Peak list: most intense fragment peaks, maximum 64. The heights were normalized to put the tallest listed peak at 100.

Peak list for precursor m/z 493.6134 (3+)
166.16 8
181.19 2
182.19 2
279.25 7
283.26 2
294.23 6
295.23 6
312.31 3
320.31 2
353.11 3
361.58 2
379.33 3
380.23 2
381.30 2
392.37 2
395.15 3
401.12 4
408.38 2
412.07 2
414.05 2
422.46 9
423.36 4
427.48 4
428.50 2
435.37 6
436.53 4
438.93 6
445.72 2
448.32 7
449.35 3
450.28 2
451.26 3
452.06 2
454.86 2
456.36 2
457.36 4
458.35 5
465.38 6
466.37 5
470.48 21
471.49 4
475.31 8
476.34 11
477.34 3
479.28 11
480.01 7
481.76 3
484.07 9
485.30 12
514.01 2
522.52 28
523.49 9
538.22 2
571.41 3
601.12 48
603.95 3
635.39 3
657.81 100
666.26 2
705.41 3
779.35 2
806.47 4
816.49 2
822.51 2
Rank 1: RSTIIGESISRLF (99%)
Mods: none
Elemental formula: C65H111N19O20
Precursor mass error: -4.7 ppm
Intensity explained: 57%
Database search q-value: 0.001
Protein: Arginine--tRNA ligase, cytoplasmic (RARS1, P54136)
Location: 213-225
Fragment ions: y1 at 166.16 | y2 at 279.25 | b7(2+) at 379.33 | y3 at 435.37 | y8(2+) at 454.86 | b4 at 458.35 | b9-18(2+) at 470.48 | b9(2+) at 479.28 | y4 at 522.52 | y4+i at 523.49 | b5 at 571.41 | b11(2+) at 601.12 | y5 at 635.39 | b12(2+) at 657.81

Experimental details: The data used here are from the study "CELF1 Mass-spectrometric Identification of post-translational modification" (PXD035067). Material from Homo sapiens was analysed. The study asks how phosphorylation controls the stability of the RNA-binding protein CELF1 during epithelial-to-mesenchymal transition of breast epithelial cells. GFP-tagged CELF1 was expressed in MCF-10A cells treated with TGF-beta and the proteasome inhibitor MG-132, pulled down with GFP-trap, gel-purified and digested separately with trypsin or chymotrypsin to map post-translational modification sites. Sample conditions: strain: MCF-10A; material: cells, GFP-CELF1 immunoprecipitate gel band; genotype: overexpression of GFP-tagged wild-type CELF1; extract: chymotrypsin digest. Peptides were produced with chymotrypsin as the protease. The fragmentation method was CID, and the measurements were made on Orbitrap Fusion Lumos. Fragments were measured at unit resolution, so match them within 0.5 m/z.